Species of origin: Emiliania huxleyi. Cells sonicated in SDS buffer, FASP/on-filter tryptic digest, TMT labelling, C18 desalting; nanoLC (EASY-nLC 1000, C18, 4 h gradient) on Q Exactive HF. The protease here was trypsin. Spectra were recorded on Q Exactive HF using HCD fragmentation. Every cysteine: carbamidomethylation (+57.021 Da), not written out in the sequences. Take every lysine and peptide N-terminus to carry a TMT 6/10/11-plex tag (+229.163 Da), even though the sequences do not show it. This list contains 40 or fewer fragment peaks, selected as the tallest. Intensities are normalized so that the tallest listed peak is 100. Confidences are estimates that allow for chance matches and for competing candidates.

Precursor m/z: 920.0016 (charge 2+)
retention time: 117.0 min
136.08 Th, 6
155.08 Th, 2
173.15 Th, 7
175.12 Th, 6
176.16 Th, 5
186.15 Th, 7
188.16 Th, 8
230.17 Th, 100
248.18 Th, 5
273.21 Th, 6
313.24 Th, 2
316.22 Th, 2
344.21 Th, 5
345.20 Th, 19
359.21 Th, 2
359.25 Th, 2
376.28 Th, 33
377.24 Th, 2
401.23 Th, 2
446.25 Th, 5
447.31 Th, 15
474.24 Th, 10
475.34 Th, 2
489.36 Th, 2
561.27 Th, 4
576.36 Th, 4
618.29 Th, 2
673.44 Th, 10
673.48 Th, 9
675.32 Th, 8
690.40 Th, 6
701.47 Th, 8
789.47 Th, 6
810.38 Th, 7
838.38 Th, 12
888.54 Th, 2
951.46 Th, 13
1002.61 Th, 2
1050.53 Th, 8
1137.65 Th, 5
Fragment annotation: 136.08 imm Y; 230.17 tag ion; 345.20 b1; 359.25 y1-NH3; 376.28 y1; 446.25 a2; 447.31 y2; 474.24 b2; 561.27 b3; 576.36 y3; 618.29 b4; 675.32 b5; 690.40 y4; 789.47 y5; 810.38 a6; 838.38 b6; 888.54 y6; 951.46 b7; 1050.53 b8
Sequence: DESGGYLVVNEAK, confident
Modified residues: only the fixed ones | Molecular formula: C75[13C]8H133N17[15N]2O27 | Monoisotopic mass: 1837.9827 Da | Error: +3.2 ppm | Matched intensity: 72% | Backbone bonds with an ion: 12 of 12 | Neutral mass: 1837.989 Da